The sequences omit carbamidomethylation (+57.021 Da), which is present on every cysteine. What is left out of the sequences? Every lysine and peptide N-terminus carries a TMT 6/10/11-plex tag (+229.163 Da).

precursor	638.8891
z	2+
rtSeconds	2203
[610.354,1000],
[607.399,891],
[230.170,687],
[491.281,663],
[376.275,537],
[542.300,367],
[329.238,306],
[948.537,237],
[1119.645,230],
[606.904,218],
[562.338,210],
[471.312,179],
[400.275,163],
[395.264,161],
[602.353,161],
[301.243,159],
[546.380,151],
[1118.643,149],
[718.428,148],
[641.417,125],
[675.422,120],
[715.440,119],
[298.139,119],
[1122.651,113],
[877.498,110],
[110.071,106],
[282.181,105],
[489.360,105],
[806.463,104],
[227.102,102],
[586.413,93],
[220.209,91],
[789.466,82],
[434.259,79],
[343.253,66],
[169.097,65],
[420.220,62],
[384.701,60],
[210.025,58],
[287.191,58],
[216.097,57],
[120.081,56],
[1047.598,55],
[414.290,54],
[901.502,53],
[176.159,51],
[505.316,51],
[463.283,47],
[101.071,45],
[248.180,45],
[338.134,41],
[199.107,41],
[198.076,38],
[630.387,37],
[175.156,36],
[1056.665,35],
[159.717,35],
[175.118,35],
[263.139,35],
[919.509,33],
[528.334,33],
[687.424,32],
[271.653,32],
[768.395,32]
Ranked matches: {"VAAMLGEK": "99%"}
Modifications: only the fixed ones; Formula: C51[13C]8H103N11[15N]2O15S; Theoretical neutral mass: 1275.7626 Da; Mass error: +0.8 ppm; Explained intensity: 33%; Source protein: AAA family ATPase (DQK91_01660, A0A6P1ZLI4); Residues: 152-159; Neutral mass: 1275.764 Da; Residues whose order the peaks leave open: none
Fragment matches: {"376.275": "y1+", "505.316": "y2+", "562.338": "y3+", "675.422": "y4+", "806.463": "y5+", "877.498": "y6+", "948.537": "y7+", "329.238": "b1+", "400.275": "b2+", "471.312": "b3+", "602.353": "b4+", "715.440": "b5+", "901.502": "b7+", "301.243": "a1+", "230.170": "tag ion"}

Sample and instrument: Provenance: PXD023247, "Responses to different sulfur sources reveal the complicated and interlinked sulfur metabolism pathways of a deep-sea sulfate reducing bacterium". Sample source (organism): Oceanidesulfovibrio marinus. Sample details: run type: fraction series; strain: CS1; material: cells. enzyme=trypsin. MS instrument: Q Exactive Plus | fragmentation: HCD.